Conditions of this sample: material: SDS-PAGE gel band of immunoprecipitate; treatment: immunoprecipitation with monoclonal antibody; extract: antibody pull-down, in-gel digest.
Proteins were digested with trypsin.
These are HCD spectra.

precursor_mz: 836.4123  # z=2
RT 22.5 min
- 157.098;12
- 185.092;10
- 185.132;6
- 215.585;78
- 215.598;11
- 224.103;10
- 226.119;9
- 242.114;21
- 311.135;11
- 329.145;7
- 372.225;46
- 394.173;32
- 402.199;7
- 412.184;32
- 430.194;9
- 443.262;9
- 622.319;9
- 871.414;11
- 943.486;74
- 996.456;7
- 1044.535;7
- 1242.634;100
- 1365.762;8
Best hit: SPGSTPTTPTSSQAPQK
Match probability: 99%
Modified residues: none
Chemical formula: C69H114N20O28
Precursor mass error: -0.7 ppm
Backbone bonds with an ion: 8 of 16
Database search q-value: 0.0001
Protein match: Nuclear pore complex protein Nup214 (NUP214, P35658)
Protein positions: 430-446
Residues the ladder does not order: S1-P2, P6-T7, P9-Q13, P15-K17
Peak identities: y3 (372.225) | y4 (443.262) | y9 (943.486) | y10 (1044.535) | y12 (1242.634) | b2 (185.092) | b3 (242.114) | b4 (329.145) | b5 (430.194) | b3-H2O (224.103) | b4-H2O (311.135) | b5-H2O (412.184) | b11-H2O (996.456) | a2 (157.098) | a5 (402.199) | internal PQ (226.119)